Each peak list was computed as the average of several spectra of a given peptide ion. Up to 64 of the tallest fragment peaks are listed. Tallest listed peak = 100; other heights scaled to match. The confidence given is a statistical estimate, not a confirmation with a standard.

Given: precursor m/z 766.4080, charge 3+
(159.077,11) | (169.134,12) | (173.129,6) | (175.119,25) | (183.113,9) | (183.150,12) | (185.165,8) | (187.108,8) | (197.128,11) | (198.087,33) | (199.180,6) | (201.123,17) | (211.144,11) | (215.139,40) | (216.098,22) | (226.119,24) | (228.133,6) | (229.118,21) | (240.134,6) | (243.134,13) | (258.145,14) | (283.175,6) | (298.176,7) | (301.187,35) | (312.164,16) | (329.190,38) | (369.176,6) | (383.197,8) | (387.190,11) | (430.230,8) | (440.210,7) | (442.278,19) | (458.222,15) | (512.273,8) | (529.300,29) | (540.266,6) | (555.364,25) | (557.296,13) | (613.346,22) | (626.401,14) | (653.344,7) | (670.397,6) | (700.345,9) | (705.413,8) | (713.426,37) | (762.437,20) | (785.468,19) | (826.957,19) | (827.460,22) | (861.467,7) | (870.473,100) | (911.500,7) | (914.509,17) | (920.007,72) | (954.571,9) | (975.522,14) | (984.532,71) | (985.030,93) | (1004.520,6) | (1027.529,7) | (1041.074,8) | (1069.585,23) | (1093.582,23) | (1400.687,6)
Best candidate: ASGLEVSEN(+0.98)AIRDGIASAILPGR
ID confidence: 0.99
Could also be: none found
Mods: deamidation on N9
Share of listed intensity explained: 47%
Backbone bonds with an ion: 17 of 22
Source protein: Dihydrofolate synthase/folylpolyglutamate synthase (folC, P08192)
Order not shown by the fragments: A1-S2, E8-N9, A10-I11, I15-A16, P21-G22
Interpreted peaks:
159.08,b2
175.12,y1
198.09,b3-H2O
216.10,b3
240.13,int SGL-H2O
258.15,int SGL
301.19,a4
312.16,y3-NH3
329.19,b4
387.19,int SGLE
430.23,a5
440.21,b5-H2O
442.28,y4
458.22,b5
529.30,a6
555.36,y5
557.30,b6
613.35,y12++
626.40,y6
705.41,y14++
713.43,y7
827.46,y16++
911.50,y18-H2O++
954.57,y10
985.03,b20++
1069.59,y11
1400.69,b14

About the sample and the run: The specimen is from Escherichia coli. Dissociation method: HCD.